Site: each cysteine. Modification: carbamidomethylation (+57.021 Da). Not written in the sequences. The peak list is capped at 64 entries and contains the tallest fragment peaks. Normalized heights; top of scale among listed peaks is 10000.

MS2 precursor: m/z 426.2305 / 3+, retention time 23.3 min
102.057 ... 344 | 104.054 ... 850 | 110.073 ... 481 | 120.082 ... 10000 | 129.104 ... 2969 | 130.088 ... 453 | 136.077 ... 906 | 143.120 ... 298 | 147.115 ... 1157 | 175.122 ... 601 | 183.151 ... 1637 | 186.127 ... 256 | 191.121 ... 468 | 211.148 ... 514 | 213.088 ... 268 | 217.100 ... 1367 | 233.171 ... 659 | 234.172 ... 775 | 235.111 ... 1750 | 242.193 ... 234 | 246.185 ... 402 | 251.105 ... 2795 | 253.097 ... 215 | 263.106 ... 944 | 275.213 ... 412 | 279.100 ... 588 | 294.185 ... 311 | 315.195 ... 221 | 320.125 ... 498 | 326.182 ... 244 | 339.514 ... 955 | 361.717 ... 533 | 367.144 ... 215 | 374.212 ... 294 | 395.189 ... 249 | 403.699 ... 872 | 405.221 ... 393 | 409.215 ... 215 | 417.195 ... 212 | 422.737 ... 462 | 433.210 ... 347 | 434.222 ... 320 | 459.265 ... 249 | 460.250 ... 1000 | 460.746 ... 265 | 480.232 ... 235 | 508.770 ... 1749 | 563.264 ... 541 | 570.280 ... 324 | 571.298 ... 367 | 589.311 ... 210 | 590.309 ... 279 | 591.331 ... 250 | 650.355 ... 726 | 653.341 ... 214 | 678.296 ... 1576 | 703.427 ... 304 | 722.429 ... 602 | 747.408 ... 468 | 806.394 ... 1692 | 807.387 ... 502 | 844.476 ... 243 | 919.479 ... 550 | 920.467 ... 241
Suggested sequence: FDGIPPPYDKK
How sure: 95%
Molecular formula: C61H89N13O17
Mass error: +15.4 ppm
Matched intensity: 44%
Bonds covered: 7 of 10
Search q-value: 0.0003
Neutral mass: 1275.670 Da
Order not shown by the fragments: F1-D2, P7-D9
Labelled peaks: 147.115 y1+, 275.213 y2+, 650.355 y5+, 747.408 y6+, 374.212 y6++, 844.476 y7+, 422.737 y7++, 263.106 b2+, 320.125 b3+, 433.210 b4+, 129.104 y1-H2O+, 130.088 y1-NH3+, 235.111 a2+, 405.221 a4+, 120.082 imm F, 136.077 imm Y

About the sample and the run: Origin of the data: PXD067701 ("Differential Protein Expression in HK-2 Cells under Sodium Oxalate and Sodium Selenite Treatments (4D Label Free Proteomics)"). Biological source: Homo sapiens. Sample conditions: strain: HK-2; material: cells. Enzyme: trypsin. Instrument: Q Exactive; fragmentation: HCD.